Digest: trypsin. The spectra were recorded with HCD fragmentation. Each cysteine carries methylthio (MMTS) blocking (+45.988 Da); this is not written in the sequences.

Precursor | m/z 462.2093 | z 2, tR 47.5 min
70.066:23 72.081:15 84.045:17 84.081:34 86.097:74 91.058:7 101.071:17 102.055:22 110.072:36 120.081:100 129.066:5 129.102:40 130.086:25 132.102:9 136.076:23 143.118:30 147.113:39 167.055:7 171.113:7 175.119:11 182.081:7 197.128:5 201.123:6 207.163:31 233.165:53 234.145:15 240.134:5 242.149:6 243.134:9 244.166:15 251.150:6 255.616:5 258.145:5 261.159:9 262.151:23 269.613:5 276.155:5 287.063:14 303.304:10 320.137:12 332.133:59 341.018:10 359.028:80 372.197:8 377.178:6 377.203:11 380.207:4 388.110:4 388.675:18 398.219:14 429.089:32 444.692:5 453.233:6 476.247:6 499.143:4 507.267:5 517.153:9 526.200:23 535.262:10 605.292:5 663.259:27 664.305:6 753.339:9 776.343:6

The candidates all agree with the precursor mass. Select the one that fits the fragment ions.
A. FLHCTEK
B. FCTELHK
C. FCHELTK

Select A (FLHCTEK).

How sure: 99%
Peak labels: [(120.081, "Imm-F"), (86.097, "Imm-L/I"), (332.133, "y_5^2"), (233.165, "a_2"), (129.102, "y_1-H2O"), (147.113, "y_1"), (110.072, "Imm-H"), (84.081, "Imm-K-NH3"), (663.259, "y_5"), (130.086, "y_1-NH3"), (526.200, "y_4"), (102.055, "Imm-E"), (388.675, "y_6^2"), (84.045, "Imm-E-H2O"), (398.219, "b_3"), (287.063, "int(HC)"), (377.203, "y_3"), (261.159, "b_2"), (517.153, "int(HCTE)"), (776.343, "y_6"), (251.150, "int(LH)"), (276.155, "y_2"), (258.145, "y_2-H2O"), (380.207, "b_3-H2O"), (388.110, "int(HCT)")]